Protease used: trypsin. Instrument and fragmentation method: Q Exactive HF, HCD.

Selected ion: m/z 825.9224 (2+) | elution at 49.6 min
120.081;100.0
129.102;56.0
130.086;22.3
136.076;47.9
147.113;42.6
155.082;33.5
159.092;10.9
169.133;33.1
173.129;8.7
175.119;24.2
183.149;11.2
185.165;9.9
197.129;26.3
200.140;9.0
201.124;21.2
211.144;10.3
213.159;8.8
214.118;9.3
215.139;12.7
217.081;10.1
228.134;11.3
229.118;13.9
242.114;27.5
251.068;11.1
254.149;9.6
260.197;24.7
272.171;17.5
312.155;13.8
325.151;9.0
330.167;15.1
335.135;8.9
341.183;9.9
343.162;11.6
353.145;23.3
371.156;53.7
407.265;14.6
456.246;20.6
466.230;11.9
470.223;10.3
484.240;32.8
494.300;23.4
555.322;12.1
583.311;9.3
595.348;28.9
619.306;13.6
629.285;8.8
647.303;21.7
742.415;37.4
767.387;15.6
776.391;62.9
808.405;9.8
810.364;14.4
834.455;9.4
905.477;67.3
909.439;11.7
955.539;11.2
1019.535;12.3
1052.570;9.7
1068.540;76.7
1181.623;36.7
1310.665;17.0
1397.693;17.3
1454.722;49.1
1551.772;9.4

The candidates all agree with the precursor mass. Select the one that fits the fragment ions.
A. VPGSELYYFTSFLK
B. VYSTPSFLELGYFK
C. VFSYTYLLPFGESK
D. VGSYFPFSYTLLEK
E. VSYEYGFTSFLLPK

VPGSELYYFTSFLK, listed as A. The counts of b and y ions that match are 20 for A, 3 for B, 3 for C, 3 for D and 3 for E.

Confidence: 99%
Ions assigned: y1 +K 147.113, y2 +L 260.197, y3 +F 407.265, y4 +S 494.300, y5 +T 595.348, y6 +F 742.415, y7 +Y 905.477, y8 +Y 1068.540, y9 +L 1181.623, y10 +E 1310.665, y11 +S 1397.693, y12 +G 1454.722, y13 +P 1551.772, y13^2 776.391, b2 +VP 197.129, b3 +G 254.149, b4 +S 341.183, b5 +E 470.223, b6 +L 583.311, b8 +YY 909.439, y1-18 129.102, y1-17 130.086, y13-18^2 767.387, a2 169.133, int. PG 155.082, int. SE 217.081, int. PGS 242.114, int. SEL-18 312.155, int. SEL 330.167, int. PGSE 371.156, int. PGSEL 484.240, int. PGSELY 647.303, F immonium 120.081, Y immonium 136.076